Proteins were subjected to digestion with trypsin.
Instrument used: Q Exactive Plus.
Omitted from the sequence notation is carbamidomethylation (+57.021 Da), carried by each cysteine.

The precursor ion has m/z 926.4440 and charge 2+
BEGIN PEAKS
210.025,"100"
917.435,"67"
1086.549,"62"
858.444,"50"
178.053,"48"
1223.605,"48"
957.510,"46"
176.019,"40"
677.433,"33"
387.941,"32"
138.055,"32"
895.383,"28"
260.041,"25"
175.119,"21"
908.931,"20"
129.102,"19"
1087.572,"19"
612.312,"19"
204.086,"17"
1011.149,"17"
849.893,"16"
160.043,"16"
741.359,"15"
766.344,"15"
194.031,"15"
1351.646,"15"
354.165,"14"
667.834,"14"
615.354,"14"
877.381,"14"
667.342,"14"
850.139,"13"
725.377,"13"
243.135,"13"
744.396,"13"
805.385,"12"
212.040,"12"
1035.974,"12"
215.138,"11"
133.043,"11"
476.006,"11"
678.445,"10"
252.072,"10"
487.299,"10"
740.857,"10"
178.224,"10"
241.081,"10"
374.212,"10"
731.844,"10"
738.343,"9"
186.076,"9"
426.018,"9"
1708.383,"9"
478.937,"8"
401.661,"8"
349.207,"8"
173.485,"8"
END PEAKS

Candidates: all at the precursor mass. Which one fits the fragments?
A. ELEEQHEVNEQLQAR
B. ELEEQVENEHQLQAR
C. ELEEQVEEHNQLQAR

A, namely ELEEQHEVNEQLQAR.

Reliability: 0.99
Peak labels: 175.119: y_1, 215.138: a_2, 243.135: b_2, 354.165: b_3-H2O, 374.212: y_3, 487.299: y_4, 612.312: y_10 2+, 615.354: y_5, 667.342: y_11-H2O 2+, 667.834: y_11-NH3 2+, 731.844: y_12-H2O 2+, 738.343: a_6, 740.857: y_12 2+, 741.359: y_12 2+ isotope, 744.396: y_6, 766.344: b_6, 805.385: y_13 2+, 858.444: y_7, 877.381: b_7-H2O, 895.383: b_7, 917.435: parent-H2O 2+, 957.510: y_8, 1086.549: y_9, 1223.605: y_10, 1351.646: y_11